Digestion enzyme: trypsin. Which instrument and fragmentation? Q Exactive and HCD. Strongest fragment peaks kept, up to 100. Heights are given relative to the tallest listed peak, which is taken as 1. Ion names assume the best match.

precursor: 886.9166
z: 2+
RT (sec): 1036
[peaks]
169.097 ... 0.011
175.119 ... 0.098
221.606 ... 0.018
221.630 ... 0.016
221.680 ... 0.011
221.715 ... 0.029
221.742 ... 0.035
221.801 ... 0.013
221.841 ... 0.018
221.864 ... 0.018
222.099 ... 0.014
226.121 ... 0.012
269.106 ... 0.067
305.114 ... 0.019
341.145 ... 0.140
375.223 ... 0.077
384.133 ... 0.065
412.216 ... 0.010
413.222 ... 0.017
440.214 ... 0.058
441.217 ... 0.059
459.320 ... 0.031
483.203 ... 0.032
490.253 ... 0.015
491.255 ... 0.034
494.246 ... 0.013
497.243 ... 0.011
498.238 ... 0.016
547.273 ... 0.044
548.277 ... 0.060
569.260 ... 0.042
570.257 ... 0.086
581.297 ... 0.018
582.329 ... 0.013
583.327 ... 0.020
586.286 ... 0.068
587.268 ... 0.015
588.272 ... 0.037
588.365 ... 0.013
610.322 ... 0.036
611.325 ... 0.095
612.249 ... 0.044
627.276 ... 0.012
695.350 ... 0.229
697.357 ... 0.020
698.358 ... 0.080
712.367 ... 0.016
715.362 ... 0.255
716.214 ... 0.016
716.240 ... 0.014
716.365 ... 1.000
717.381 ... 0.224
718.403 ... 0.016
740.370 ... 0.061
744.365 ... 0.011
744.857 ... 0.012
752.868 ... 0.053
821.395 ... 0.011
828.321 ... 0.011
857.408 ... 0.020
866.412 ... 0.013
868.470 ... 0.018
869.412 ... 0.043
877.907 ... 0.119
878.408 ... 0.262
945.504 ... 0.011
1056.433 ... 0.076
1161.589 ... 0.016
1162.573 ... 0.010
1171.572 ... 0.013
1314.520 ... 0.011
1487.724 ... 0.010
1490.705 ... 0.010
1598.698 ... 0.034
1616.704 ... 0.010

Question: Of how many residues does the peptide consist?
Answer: The peptide is 14 residues long.

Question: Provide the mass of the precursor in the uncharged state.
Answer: 1771.819 Da [(m/z − 1.00728) × 2].

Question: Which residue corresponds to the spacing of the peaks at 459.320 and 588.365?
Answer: That is a gap of 129.045, so it matches glutamate (E) (residue mass 129.043).

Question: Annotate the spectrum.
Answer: 175.119 -> y_1, 459.320 -> y_3, 588.365 -> y_4, 945.504 -> y_7, 1161.589 -> y_9, 581.297 -> y_9 2+, 695.350 -> y_11 2+, 752.868 -> y_12 2+, 821.395 -> y_13 2+, 269.106 -> b_2, 384.133 -> b_3, 483.203 -> b_4, 612.249 -> b_5, 828.321 -> b_7, 1056.433 -> b_9, 1314.520 -> b_11, 1598.698 -> b_13, 744.365 -> y_12-NH3 2+, 877.907 -> precursor-H2O 2+, 878.408 -> precursor-NH3 2+

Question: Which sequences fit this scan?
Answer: MHDVESELDEEKRR [near certain, 99%]

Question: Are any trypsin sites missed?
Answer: Count: 2. Location: after K12 and R13.

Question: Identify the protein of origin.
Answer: Paramyosin (PSYICH_LOCUS13448, A0A9P0GES1), residues 748 to 761.